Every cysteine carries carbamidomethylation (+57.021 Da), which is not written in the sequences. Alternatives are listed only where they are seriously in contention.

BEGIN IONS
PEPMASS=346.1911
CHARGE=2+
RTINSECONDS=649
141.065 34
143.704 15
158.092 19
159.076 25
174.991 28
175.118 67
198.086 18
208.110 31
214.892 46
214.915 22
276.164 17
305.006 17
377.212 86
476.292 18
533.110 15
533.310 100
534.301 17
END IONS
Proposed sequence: GTGVTTR (confidence 99%)
Modified residues: none
Share of listed intensity explained: 67%
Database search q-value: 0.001
Taxon: Mycobacterium tuberculosis
Neutral mass: 690.368 Da
Stretches of unproven order: G1-T2
Explained peaks: 141.07 -> b2-H2O; 158.09 -> y1-NH3; 159.08 -> b2; 175.12 -> y1; 198.09 -> b3-H2O; 276.16 -> y2; 377.21 -> y3; 476.29 -> y4; 533.31 -> y5

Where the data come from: Sample species: Mycobacterium tuberculosis. Sample conditions: material: cells; medium: Middlebrook 7H9 with OADC; extract: whole-cell lysate, in-gel trypsin digest. The enzyme used for digestion was trypsin. The measurements were made on Q Exactive.